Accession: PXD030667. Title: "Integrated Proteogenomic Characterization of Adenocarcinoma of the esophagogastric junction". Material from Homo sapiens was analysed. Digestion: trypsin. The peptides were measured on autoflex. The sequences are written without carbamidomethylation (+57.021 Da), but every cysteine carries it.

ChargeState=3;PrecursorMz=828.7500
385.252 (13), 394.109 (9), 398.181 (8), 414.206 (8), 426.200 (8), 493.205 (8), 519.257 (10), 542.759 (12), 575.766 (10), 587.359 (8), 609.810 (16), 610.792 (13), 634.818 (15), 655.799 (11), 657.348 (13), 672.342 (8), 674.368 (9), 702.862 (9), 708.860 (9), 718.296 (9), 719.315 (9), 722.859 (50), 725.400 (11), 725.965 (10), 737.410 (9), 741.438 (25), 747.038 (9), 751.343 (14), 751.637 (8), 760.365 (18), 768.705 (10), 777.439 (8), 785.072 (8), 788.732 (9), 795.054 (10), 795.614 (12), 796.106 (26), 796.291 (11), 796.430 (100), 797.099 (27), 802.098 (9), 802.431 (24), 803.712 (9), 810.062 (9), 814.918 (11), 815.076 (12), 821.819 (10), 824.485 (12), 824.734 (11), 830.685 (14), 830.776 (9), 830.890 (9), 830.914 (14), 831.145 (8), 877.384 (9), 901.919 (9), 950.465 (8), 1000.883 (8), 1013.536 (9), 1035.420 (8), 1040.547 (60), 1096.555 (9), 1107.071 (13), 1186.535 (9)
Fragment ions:
609.810	b(10)^2
722.859	b(12)^2
741.438	b(6)
785.072	y(21)^3
950.465	y(17)^2
1040.547	y(10)
Peptide call: MVIQLRPGRS(+79.97)PEPDGPAPAFLR (prob. 60%)
Observed mass: 2483.228 Da